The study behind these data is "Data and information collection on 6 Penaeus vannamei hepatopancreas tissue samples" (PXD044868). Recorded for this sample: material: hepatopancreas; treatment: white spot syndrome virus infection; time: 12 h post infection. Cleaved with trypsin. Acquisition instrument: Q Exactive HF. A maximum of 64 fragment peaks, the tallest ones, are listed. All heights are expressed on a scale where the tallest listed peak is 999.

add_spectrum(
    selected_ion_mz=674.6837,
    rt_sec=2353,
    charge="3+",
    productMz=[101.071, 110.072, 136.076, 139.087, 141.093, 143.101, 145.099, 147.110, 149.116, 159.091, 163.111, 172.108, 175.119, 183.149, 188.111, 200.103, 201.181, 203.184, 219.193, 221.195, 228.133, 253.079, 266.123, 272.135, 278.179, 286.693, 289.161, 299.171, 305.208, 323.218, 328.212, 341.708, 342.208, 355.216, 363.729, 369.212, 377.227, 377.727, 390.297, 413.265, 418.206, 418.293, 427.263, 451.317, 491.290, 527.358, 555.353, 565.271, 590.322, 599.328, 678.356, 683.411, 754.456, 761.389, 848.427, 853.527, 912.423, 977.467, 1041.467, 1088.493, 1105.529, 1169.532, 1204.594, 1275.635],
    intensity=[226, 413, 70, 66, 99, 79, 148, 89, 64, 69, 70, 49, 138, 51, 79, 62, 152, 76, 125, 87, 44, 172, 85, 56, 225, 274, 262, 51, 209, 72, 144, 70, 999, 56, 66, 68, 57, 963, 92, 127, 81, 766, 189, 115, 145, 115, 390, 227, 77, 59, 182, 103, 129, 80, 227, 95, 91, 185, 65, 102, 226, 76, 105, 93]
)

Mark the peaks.
175.12 (y1) | 289.16 (y2) | 418.21 (y3) | 565.27 (y4) | 678.36 (y5) | 912.42 (y7) | 1041.47 (y8) | 1169.53 (y9) | 418.29 (b1) | 555.35 (b2) | 278.18 (b2++) | 683.41 (b3) | 342.21 (b3++) | 754.46 (b4) | 377.73 (b4++) | 853.53 (b5) | 427.26 (b5++) | 491.29 (b6++) | 599.33 (b8++) | 272.14 (y2-NH3) | 761.39 (y6-CH4SO) | 848.43 (y7-CH4SO) | 977.47 (y8-CH4SO) | 1105.53 (y9-CH4SO) | 1204.59 (y10-CH4SO) | 1275.64 (y11-CH4SO) | 369.21 (b4-NH3++) | 590.32 (b8-H2O++) | 390.30 (a1) | 527.36 (a2) | 172.11 (internal QA-CO) | 200.10 (internal QA) | 228.13 (internal VQ) | 266.12 (internal HQ) | 299.17 (internal QAV) | 101.07 (imm Q) | 110.07 (imm H)

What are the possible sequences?
[iTRAQ8plex]-IHQAVQESM[Oxidation]IFENR (0.99)

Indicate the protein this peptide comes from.
Alpha-actinin, sarcomeric (C7M84_009022, A0A3R7SS49), residues 6 to 19.

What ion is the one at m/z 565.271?
m/z 565.271 is labelled y4, which refers to the last 4 residues (FENR), charge 1+.

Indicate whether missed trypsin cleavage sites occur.
There are none.